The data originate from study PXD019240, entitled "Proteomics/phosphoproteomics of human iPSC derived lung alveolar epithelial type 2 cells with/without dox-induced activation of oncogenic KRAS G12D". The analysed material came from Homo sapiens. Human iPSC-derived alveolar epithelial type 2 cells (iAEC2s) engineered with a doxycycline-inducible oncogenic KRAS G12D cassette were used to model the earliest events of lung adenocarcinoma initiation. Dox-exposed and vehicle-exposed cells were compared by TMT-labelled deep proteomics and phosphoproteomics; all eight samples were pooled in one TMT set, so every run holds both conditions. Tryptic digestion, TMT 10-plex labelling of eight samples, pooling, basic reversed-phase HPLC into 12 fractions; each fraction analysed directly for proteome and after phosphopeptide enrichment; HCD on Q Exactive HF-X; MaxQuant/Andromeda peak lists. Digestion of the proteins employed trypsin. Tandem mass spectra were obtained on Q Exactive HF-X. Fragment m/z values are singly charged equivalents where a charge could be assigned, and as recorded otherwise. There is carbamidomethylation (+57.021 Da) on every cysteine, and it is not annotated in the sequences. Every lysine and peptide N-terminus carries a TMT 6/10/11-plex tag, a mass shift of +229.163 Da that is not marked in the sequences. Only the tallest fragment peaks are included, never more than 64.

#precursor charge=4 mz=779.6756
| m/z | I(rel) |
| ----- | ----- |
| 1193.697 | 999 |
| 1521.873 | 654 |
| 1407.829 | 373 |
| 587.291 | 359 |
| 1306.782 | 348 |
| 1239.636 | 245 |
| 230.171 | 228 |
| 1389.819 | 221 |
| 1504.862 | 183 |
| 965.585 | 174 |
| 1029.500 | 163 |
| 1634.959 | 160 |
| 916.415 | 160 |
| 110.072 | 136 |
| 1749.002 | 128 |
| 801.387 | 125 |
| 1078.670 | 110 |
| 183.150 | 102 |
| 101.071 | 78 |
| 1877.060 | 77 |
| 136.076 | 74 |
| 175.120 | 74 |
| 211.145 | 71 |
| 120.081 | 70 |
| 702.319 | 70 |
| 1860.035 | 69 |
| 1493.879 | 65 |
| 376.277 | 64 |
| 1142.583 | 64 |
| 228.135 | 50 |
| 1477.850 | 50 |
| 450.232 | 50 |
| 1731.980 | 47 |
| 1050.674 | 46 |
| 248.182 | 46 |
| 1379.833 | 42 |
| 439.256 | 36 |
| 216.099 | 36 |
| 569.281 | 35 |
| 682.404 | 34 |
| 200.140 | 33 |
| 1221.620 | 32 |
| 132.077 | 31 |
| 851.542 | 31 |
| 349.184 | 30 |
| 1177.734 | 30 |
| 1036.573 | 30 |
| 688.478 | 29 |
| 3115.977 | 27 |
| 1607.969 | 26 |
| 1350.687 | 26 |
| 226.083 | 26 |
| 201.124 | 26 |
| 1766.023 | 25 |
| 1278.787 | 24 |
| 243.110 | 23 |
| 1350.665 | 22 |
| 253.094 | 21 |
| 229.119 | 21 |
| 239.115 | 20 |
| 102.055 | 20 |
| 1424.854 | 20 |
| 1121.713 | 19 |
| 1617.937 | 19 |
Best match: TKYNLDLTNLNQPLLDVDHTSSR
Confidence: 0.99
Alternatives: none found
Chemical formula: C130[13C]8H225N35[15N]2O44
Share of listed intensity explained: 89%
Backbone bonds with an ion: 20 of 22
Measured neutral mass: 3114.673 Da
Explained peaks: y1 at 175.12, y3 at 349.18, y4 at 450.23, y5 at 587.29, y6 at 702.32, y7 at 801.39, y8 at 916.42, y9 at 1029.50, y10 at 1142.58, y11 at 1239.64, b2 at 688.48, b3 at 851.54, b4 at 965.59, b5 at 1078.67, b6 at 1193.70, b7 at 1306.78, b8 at 1407.83, b9 at 1521.87, b10 at 1634.96, b11 at 1749.00, b12 at 1877.06, y5-H2O at 569.28, y11-H2O at 1221.62, y12-NH3 at 1350.67, b8-H2O at 1389.82, b10-NH3 at 1617.94, b11-NH3 at 1731.98, b12-NH3 at 1860.04, a5 at 1050.67, a7 at 1278.79, a8 at 1379.83, a9 at 1493.88, internal PL-CO at 183.15, internal NL-CO at 200.14, internal LD-CO at 201.12, internal PL at 211.15, internal TN at 216.10, internal NL at 228.14, internal LD at 229.12, internal HT at 239.12, internal NQ at 243.11, internal DH at 253.09, internal PLLD at 439.26, Q immonium at 101.07, H immonium at 110.07, Y immonium at 136.08, cleaved tag at 230.17